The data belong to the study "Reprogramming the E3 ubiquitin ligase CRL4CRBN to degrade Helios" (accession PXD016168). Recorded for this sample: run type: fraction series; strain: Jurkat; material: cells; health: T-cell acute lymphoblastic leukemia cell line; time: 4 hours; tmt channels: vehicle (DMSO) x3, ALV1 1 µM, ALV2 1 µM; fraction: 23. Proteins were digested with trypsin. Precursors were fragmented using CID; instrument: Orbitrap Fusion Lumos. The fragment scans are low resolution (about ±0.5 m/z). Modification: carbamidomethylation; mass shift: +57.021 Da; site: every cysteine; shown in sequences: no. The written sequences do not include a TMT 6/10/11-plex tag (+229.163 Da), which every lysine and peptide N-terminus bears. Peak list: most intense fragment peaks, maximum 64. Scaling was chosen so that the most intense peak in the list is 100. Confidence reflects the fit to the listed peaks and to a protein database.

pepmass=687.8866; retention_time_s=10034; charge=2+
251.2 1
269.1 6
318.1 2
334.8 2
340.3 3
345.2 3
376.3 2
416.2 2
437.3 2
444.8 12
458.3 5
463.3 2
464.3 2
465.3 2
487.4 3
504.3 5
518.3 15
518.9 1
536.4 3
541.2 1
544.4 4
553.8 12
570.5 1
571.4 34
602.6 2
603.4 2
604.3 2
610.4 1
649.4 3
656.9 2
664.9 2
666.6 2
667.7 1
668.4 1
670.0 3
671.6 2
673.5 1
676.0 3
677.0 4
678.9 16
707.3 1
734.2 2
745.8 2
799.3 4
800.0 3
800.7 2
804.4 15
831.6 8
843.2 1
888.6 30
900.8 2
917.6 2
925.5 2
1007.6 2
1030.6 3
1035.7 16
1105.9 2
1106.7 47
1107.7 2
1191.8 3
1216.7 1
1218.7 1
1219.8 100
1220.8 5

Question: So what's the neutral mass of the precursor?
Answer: The calculation (m/z − 1.00728) × 2 returns 1373.759 Da.

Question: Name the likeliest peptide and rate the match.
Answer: DLLPYGFAIH 99%

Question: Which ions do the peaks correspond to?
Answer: 269.1 (y2), 340.3 (y3), 487.4 (y4), 544.4 (y5), 804.4 (y7), 1030.6 (y9), 345.2 (b1), 458.3 (b2), 571.4 (b3), 831.6 (b5), 888.6 (b6), 1035.7 (b7), 1106.7 (b8), 1219.8 (b9), 1191.8 (a9), 678.9 (precursor-H2O++), 1107.7 (b8 M+1), 1220.8 (b9 M+1)